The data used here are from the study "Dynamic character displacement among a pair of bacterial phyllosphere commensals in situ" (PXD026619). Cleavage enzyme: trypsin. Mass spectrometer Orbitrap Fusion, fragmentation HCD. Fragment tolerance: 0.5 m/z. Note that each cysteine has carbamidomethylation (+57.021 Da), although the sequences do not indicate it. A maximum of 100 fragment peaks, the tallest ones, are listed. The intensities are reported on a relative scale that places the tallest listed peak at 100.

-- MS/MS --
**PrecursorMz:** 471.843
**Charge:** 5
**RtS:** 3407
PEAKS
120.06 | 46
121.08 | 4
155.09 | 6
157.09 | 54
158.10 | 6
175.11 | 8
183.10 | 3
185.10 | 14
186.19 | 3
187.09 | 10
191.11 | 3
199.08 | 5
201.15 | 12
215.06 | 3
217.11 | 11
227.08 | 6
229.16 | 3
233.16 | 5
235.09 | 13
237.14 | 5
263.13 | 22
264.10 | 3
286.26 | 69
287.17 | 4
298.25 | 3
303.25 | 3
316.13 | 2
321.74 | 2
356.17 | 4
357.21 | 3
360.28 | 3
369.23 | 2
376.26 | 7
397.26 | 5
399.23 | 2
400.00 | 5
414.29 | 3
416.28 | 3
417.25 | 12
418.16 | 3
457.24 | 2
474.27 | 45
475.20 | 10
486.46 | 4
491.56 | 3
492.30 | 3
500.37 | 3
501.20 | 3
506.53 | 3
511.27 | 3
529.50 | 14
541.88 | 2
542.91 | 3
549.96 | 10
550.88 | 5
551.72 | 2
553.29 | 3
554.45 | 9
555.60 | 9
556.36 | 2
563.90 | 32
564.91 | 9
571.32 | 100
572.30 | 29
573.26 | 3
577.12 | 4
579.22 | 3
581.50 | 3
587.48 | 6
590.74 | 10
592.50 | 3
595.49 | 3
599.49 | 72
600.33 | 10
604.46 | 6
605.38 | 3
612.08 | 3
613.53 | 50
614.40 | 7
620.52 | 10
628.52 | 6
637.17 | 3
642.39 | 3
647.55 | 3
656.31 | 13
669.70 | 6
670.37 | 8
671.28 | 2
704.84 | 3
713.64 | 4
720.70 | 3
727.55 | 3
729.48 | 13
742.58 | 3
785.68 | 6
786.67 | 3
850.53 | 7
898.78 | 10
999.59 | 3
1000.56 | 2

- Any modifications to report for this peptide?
  No, none.

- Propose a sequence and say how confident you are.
  1. ALFDLPEEEKRGYHVPGGGGAR [high, 99%]

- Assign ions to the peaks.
  y7 (571.32), y17+++ (599.49), y7++ or y3-NH3 (286.26), a2 or y1-H2O (157.09), imm F (120.06), y6 (474.27), y7 iso1 (572.30), b2 (185.10), y5 (417.25), y17++ (898.78), y6 iso1 (475.20), y8 (670.37), y1 (175.11), y5 iso1 (418.16), y3 (303.25), y4 (360.28), y8 iso1 (671.28)